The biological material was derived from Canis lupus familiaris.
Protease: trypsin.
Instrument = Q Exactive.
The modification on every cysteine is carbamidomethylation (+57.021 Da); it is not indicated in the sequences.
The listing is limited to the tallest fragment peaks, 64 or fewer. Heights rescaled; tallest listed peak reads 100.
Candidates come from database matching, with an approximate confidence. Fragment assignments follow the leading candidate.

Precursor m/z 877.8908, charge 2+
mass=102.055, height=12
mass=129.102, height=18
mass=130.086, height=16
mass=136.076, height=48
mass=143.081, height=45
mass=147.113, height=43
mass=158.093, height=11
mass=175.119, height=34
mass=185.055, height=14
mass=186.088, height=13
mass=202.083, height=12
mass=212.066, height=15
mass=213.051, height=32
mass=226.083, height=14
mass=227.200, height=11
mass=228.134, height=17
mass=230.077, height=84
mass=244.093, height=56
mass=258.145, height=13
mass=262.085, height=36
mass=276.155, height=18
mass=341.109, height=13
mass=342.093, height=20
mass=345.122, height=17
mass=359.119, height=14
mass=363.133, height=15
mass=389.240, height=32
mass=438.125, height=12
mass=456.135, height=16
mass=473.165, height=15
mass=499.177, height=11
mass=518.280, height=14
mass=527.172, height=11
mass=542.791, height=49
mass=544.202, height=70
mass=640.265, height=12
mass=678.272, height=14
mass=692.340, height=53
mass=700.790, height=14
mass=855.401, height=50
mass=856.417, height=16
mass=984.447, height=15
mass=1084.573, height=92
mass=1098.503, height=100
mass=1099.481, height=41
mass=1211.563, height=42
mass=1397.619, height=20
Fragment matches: y1 +K 147.11, y2 +E 276.16, y3 +L 389.24, y4 +E 518.28, y6 +SS 692.34, y7 +Y 855.40, y8 +E 984.45, y9 +N 1098.50, y10 +I 1211.56, b2 +DN 230.08, b3 +E 359.12, b4 +N 473.17, b5 +A 544.20, y1-H2O 129.10, y1-NH3 130.09, y2-H2O 258.15, b2-H2O 212.07, b2-NH3 213.05, b3-H2O 341.11, b3-NH3 342.09, b4-NH3 456.14, b5-NH3 527.17, b6-NH3 640.27, a2 202.08, internal-NA-CO 158.09, internal-NA 186.09, internal-NE-H2O 226.08, internal-IN 228.13, internal-NE 244.09, Imm-E 102.06, Imm-Y 136.08
Call: DNENAINEYSSELEK
Conf.: confident, 99%
Mods: none
Formula: C72H111N19O32
Mass error: +1.6 ppm
Bonds covered: 12 of 14
Order not fixed by the main ion series: D1-N2